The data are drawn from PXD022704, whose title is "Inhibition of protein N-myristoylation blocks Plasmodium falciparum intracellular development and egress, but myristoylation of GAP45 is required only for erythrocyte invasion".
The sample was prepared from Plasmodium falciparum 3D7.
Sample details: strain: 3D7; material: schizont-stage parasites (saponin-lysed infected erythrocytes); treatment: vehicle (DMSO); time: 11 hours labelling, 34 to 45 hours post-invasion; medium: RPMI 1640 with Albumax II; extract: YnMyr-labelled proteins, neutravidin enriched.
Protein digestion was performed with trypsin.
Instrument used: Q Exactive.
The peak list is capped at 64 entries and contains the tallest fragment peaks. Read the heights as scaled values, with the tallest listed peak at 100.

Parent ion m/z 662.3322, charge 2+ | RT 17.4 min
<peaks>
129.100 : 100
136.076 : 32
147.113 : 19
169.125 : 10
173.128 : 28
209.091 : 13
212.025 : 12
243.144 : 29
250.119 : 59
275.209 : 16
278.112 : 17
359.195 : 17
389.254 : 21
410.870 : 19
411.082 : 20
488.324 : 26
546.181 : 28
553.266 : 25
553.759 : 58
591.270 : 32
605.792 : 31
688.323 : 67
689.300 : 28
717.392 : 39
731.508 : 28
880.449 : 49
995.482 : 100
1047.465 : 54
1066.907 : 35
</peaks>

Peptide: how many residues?
It contains 11 residues.

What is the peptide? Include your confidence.
* LSQDYNDVNKK 0.99

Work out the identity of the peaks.
136.076 [immonium Y], 147.113 [y1], 173.128 [a2], 275.209 [y2], 359.195 [y6(2+)], 389.254 [y3], 488.324 [y4], 553.266 [y9-H2O(2+)], 553.759 [y9-NH3(2+)], 605.792 [y10(2+)], 717.392 [y6], 880.449 [y7], 995.482 [y8]

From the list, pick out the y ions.
y1, y2, y3, y4, y6, y7, y8 and y10.

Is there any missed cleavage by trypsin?
The sequence shows 1: after K10.